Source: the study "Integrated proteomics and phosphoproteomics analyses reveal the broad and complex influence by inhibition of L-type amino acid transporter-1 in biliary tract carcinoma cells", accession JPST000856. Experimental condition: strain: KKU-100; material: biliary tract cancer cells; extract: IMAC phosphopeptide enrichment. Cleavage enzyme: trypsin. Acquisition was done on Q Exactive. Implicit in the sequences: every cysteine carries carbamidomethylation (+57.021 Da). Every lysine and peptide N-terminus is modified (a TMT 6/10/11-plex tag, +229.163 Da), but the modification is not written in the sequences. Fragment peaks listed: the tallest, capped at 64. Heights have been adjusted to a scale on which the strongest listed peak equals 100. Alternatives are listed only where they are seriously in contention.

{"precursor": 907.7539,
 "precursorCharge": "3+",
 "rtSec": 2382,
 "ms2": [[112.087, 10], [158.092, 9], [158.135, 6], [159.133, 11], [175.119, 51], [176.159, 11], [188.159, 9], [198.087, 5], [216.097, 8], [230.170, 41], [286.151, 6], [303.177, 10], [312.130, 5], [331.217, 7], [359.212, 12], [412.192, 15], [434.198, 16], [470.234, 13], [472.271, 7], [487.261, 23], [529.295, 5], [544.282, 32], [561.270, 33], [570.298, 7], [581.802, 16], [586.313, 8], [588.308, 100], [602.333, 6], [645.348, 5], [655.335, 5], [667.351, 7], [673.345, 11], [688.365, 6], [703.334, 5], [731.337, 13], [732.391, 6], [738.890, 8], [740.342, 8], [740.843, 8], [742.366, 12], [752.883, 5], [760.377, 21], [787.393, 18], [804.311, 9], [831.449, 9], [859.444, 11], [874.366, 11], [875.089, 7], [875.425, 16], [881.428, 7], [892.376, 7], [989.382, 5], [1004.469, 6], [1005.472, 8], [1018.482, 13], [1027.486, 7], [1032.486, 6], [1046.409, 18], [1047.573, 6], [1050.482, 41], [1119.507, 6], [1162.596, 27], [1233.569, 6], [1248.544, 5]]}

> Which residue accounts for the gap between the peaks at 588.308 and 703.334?
The difference is 115.026, which corresponds to aspartate (D), residue mass 115.027.

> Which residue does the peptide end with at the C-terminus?
R (arginine).

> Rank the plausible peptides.
ESDKEDGRES(+79.97)PSYDTPSQR 99%

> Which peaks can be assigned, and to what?
112.087 [imm. R-NH3] | 158.092 [y1-NH3] | 175.119 [y1] | 198.087 [internal SQ-H2O] | 216.097 [internal SQ] | 230.170 [cleaved tag] | 286.151 [y2-NH3] | 303.177 [y2] | 331.217 [a1] | 359.212 [b1] | 470.234 [y4-NH3] | 487.261 [y4] | 561.270 [b3] | 570.298 [y5-H2O] | 581.802 [b6^2] | 588.308 [y5] | 602.333 [internal DKE] | 688.365 [b8^2] | 703.334 [y6] | 731.337 [y13-H3PO4^2] | 752.883 [b9^2] | 787.393 [b10-H3PO4^2] | 875.089 [precursor-H3PO4^3] | 875.425 [precursor-H3PO4^3 M+1] | 1018.482 [b14-H3PO4^2] | 1047.573 [b5] | 1050.482 [y9] | 1119.507 [y10-H3PO4] | 1162.596 [b6] | 1248.544 [y11-H3PO4]

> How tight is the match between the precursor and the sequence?
m/z calculated: 907.7517. Resulting error: +2.4 ppm.

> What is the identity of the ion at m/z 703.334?
m/z 703.334 = y6; the last 6 residues (DTPSQR), charge 1+.

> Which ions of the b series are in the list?
b1, b3, b5, b6, b8 and b9.